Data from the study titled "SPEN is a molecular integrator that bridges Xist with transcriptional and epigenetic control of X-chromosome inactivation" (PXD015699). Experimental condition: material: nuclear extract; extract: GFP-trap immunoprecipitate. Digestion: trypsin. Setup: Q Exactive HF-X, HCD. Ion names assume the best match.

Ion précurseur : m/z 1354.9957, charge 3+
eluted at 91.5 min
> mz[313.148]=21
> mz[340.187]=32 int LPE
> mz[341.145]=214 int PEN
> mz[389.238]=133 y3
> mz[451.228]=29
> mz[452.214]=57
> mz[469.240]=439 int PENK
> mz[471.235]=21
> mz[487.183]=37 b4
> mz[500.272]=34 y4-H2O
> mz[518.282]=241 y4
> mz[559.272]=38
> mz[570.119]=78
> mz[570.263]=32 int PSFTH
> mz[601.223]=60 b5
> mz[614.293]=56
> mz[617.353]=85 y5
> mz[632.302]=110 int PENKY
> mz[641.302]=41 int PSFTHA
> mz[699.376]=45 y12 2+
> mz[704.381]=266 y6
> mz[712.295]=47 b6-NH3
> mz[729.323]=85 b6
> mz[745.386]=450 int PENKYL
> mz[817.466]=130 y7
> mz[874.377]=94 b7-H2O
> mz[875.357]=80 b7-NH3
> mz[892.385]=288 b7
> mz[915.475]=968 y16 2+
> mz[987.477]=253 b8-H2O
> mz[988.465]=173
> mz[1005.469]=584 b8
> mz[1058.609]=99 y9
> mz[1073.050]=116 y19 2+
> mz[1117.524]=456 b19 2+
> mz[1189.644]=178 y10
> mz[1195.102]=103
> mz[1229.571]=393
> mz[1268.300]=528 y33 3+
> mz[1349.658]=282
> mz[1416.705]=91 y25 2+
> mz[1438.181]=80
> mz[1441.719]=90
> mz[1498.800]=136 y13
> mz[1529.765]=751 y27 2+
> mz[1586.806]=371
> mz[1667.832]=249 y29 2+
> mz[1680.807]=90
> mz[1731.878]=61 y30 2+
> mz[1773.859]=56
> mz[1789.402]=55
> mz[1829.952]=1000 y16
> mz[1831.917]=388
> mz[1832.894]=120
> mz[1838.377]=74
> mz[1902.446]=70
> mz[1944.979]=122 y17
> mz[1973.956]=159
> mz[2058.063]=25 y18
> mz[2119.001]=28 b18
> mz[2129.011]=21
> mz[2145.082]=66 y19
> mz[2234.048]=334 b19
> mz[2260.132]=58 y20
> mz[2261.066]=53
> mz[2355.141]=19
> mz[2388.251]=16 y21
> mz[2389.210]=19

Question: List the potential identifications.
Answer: {"MEPENKYLPELMAEKDSLDPSFTHAMQLLSVEIEK": "99%"}